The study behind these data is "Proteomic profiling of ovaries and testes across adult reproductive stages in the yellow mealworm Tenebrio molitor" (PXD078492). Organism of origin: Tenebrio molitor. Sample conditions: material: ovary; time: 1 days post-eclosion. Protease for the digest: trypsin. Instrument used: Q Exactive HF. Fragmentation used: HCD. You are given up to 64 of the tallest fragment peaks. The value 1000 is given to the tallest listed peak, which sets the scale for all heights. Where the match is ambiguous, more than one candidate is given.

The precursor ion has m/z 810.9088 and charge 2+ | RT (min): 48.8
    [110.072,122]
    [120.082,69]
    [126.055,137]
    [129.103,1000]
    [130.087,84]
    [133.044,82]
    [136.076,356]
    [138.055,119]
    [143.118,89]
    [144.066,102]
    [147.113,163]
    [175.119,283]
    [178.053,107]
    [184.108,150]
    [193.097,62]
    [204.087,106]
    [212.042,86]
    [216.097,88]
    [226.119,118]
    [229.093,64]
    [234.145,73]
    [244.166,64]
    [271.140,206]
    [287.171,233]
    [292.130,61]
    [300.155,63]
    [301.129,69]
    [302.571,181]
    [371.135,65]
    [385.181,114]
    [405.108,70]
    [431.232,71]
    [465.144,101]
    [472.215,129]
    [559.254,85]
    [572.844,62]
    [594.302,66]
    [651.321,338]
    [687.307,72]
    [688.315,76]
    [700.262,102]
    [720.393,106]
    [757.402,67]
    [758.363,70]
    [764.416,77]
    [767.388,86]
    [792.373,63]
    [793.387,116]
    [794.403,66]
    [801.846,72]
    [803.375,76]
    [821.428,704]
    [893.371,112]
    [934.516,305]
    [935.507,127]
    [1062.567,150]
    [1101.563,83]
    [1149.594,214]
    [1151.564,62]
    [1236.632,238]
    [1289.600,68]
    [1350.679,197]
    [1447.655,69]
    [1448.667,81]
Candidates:
1. [Carbamidomethyl]-VNNSSQIGLGYQQR | moderate
Observed mass: 1619.803 Da
Peak annotations: 175.12: y1 | 431.23: y3 | 594.30: y4 | 651.32: y5 | 764.42: y6 | 821.43: y7 | 934.52: y8 | 1062.57: y9 | 1149.59: y10 | 1236.63: y11 | 1350.68: y12 | 271.14: b2 | 385.18: b3 | 472.22: b4 | 559.25: b5 | 687.31: b6 | 129.10: a1 | 216.10: internal-SQ | 229.09: internal-NN | 292.13: internal-YQ | 136.08: imm(Y)